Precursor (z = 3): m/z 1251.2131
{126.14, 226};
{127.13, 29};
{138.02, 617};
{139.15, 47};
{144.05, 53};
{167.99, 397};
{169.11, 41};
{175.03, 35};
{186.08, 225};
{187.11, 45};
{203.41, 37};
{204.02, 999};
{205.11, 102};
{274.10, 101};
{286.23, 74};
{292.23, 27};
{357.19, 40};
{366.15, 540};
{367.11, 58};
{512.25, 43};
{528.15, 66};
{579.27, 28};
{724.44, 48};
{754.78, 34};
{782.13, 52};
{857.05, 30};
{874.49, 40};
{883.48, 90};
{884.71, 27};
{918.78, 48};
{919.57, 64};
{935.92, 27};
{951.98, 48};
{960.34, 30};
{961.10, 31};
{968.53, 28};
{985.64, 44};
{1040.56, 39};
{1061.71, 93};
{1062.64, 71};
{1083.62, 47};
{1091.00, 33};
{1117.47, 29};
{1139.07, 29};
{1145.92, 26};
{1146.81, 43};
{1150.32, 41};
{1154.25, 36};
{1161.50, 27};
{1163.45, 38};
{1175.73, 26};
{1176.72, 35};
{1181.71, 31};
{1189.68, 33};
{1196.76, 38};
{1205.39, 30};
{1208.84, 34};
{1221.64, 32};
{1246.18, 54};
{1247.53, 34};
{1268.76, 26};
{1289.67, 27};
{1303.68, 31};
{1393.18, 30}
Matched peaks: none made
Proposed peptide: unknown
Observed mass: 3750.617 Da

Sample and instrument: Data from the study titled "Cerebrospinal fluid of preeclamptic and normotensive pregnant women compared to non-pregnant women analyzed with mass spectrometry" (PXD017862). Organism: Homo sapiens. The study asks whether pregnancy-related proteins in cerebrospinal fluid are associated with preeclampsia. CSF collected at spinal anesthesia from preeclamptic women, normotensive pregnant women and non-pregnant women was compared by label-free proteomics. Sample details: material: cerebrospinal fluid. Digestion of the proteins employed trypsin. The fragmentation method was HCD, and the measurements were made on Orbitrap Fusion Lumos. Expect fragment mass errors of up to 0.5 m/z.